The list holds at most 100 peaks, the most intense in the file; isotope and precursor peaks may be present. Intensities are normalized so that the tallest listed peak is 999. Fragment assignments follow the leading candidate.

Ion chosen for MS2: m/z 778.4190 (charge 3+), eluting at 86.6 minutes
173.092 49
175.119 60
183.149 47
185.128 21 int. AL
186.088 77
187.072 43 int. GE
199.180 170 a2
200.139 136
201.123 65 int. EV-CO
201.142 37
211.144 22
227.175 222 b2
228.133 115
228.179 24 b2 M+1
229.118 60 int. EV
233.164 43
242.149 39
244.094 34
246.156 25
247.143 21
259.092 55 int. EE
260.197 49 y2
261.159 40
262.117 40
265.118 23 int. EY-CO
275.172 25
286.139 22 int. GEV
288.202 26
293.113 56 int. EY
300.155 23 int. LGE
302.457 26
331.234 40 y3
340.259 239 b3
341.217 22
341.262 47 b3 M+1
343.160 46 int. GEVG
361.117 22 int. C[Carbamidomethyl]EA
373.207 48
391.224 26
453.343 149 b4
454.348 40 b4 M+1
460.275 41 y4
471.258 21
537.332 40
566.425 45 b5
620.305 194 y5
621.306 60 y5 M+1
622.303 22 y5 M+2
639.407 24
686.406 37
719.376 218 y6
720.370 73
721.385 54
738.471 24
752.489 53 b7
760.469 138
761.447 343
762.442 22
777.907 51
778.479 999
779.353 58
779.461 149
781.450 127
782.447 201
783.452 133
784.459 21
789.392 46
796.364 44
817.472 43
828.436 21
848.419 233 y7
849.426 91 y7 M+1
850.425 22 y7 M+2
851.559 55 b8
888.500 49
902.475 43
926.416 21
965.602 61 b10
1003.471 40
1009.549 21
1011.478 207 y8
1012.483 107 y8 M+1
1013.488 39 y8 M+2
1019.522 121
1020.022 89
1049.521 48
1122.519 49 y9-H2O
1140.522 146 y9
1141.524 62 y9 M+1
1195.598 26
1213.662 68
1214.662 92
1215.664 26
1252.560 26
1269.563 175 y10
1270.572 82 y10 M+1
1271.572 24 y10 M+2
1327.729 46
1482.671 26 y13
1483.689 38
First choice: LIILLGEVGGVEEYEVC[Carbamidomethyl]EALK
Certainty: 99%
Could also be: -
Molecular formula: C105H173N23O34S | Theoretical neutral mass: 2332.2236 Da | Precursor mass error: +5.0 ppm | Cleavages seen: 16 of 20 | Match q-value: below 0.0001 | Protein match: ATP-citrate synthase (100119651, A0A7M7H182) | Observed mass: 2332.235 Da | Residues whose order the peaks leave open: G6-E7, L20-K21

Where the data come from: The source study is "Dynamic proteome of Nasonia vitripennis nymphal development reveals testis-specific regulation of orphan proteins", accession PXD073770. Sample organism: Nasonia vitripennis. Peptides were produced with trypsin as the protease. MS/MS acquired on Q Exactive HF.